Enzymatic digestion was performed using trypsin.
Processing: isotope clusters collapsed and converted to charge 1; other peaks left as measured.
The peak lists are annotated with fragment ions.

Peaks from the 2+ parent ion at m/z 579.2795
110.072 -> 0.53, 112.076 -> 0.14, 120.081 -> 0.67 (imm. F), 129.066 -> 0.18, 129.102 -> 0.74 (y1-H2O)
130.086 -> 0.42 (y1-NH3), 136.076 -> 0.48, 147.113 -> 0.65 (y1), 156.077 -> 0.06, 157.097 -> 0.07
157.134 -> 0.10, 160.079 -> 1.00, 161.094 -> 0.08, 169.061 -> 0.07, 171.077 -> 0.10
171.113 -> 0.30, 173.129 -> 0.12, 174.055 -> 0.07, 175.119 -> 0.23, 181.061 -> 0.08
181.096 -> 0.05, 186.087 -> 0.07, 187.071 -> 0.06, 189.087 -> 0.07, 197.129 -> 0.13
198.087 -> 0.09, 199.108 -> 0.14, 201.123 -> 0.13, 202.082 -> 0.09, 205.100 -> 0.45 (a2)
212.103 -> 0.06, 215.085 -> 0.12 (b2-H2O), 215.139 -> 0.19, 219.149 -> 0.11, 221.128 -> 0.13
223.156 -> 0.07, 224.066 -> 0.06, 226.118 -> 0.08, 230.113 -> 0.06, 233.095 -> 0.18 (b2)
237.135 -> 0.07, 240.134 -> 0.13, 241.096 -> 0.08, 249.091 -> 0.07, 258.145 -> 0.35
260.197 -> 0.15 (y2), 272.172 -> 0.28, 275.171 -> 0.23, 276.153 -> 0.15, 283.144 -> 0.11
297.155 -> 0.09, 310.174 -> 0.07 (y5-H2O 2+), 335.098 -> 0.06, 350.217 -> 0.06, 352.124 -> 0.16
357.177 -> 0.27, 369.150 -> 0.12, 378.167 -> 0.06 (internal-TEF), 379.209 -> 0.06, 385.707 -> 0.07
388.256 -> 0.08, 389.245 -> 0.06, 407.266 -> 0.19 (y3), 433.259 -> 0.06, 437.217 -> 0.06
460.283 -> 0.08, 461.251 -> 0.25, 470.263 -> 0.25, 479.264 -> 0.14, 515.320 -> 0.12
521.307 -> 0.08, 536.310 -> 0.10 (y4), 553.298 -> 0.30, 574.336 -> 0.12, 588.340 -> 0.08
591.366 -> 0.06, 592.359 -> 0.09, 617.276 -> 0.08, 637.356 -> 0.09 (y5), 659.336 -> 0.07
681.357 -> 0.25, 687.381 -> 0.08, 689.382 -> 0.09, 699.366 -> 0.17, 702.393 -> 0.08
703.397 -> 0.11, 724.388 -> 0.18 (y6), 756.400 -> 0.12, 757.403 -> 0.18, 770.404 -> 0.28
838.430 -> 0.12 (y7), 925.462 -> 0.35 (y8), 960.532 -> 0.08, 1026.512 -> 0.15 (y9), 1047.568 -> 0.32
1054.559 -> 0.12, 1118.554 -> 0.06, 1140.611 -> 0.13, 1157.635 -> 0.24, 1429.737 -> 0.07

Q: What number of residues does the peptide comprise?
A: Residues: 10.

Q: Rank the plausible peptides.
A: MTSNSTEFLK - 0.99

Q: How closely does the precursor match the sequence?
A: Taking 579.2790 as the calculated m/z, the error equals +0.9 ppm.

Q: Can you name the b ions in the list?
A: b2.

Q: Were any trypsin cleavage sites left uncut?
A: None present.

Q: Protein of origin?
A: non-specific protein-tyrosine kinase (LOC118262048, A0A9R0EF42, Spodoptera frugiperda), residues 161 to 170 (not unique: other genes encoding it, 2).